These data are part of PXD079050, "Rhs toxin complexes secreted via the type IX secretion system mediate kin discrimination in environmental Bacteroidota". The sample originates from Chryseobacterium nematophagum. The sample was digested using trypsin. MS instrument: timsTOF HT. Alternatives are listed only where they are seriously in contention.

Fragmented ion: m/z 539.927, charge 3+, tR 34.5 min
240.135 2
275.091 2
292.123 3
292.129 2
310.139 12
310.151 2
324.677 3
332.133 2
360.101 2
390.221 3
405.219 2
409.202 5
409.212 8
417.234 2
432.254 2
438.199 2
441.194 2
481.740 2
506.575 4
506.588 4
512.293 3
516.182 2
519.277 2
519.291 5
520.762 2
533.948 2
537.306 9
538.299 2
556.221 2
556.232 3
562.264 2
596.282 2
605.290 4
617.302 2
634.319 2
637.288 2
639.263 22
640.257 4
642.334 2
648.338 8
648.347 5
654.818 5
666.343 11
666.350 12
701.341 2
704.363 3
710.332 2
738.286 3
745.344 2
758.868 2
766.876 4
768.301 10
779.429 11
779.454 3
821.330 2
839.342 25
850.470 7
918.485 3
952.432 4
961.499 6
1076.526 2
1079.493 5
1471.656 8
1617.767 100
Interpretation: TPE(-h2o)VDDEALEKFDK
ID confidence: fair
Measured neutral mass: 1616.759 Da
Ion assignments:
m/z 292.129: b3-H2O+
m/z 310.139: b3+
m/z 324.677: y5-H2O++
m/z 390.221: y6++
m/z 409.212: b4+
m/z 481.740: y8-NH3++
m/z 519.291: y4-H2O+
m/z 537.306: y4+
m/z 596.282: b11-H2O++
m/z 605.290: b11++
m/z 639.263: b6+
m/z 648.338: y5-H2O+
m/z 654.818: y11++
m/z 666.343: y5+
m/z 701.341: y12-H2O++
m/z 710.332: y12++
m/z 758.868: y13++
m/z 768.301: b7+
m/z 779.429: y6+
m/z 821.330: b8-H2O+
m/z 839.342: b8+
m/z 850.470: y7+
m/z 952.432: b9+
m/z 961.499: y8-H2O+
m/z 1076.526: y9-H2O+
m/z 1471.656: b13+
m/z 1617.767: prec+